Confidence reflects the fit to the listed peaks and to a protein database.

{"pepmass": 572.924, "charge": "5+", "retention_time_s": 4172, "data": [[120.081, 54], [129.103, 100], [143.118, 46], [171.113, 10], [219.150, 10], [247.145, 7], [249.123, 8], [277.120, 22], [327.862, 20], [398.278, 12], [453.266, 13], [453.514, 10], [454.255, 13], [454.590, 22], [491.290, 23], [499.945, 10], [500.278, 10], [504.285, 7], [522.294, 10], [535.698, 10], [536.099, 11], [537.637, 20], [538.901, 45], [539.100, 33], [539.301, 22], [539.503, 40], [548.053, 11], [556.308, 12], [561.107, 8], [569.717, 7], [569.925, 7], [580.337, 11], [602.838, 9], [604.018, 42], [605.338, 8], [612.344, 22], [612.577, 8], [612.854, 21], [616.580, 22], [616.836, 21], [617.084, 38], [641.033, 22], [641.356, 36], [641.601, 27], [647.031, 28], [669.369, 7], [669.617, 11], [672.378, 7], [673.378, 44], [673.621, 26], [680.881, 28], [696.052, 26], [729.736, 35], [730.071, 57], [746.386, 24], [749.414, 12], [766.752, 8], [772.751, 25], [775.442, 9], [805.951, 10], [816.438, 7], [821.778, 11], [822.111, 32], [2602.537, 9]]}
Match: AVKVFETFEAKIHHLETRPAQRPR
Estimated confidence: high, 99%
PTMs: none
Explained intensity: 58%
Bond coverage: 12 of 23
Observed mass: 2859.584 Da
Fragment assignments:
* 120.081 = imm F
* 143.118 = a2
* 171.113 = b2
* 219.150 = internal VF-CO
* 247.145 = internal VF
* 249.123 = internal TF
* 277.120 = internal FE
* 327.862 = y8^3+
* 398.278 = b4
* 454.255 = y11^3+
* 491.290 = y8^2+
* 499.945 = y12^3+
* 500.278 = y12^3+ isotope
* 504.285 = internal KVFE
* 537.637 = y13^3+
* 538.901 = y22^5+
* 539.100 = y22^5+ isotope
* 539.301 = y4-NH3
* 580.337 = y14^3+
* 604.018 = y15^3+
* 616.836 = b11-H2O^2+
* 647.031 = y16^3+
* 672.378 = y11-NH3^2+
* 673.378 = b12-H2O^2+
* 680.881 = y11^2+
* 696.052 = y17^3+
* 729.736 = y18^3+
* 730.071 = y18^3+ isotope
* 749.414 = y12^2+
* 772.751 = y19^3+
* 775.442 = b7
* 805.951 = y13^2+
* 821.778 = y20^3+
* 822.111 = y20^3+ isotope

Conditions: The analysed material came from Homo sapiens. Enzymatic digestion was performed using trypsin. MS2 fragmentation method: HCD.